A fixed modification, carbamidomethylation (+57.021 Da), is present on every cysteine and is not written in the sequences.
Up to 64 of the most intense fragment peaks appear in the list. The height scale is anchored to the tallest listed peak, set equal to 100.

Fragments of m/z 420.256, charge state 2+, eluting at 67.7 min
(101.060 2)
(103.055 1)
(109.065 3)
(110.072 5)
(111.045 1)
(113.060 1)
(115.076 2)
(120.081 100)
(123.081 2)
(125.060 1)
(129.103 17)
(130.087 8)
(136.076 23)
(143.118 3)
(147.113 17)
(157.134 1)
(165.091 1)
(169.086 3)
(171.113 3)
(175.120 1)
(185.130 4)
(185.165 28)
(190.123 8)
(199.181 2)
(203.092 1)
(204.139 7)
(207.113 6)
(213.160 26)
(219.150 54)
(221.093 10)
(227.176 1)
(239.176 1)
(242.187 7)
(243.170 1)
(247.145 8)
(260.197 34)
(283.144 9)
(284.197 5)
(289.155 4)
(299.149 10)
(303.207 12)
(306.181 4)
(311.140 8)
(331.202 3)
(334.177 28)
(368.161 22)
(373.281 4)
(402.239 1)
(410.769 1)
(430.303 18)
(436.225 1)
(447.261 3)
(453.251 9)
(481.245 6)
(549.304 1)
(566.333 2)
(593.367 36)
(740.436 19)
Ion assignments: 147.11: y1, 260.20: y2, 373.28: y3, 430.30: y4, 593.37: y5, 740.44: y6, 247.15: b2, 129.10: y1-H2O, 130.09: y1-NH3, 242.19: y2-H2O, 243.17: y2-NH3, 219.15: a2, 143.12: internal GI-CO, 171.11: internal GI, 199.18: internal IL-CO, 221.09: internal YG, 227.18: internal IL, 283.14: internal FY-CO, 284.20: internal GIL, 311.14: internal FY, 334.18: internal YGI, 368.16: internal FYG, 447.26: internal YGIL, 481.25: internal FYGI, 120.08: F immonium, 136.08: Y immonium
Peptide call: VFYGILK, probability 99%
Modified residues: none
Calculated mass: 838.4953 Da
Matched intensity: 74%
Bond coverage: 6 of 6
Measured neutral mass: 838.497 Da
Stretches of unproven order: none

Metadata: Enzyme: trypsin. MS2 spectra: HCD, acquired on Q Exactive HF.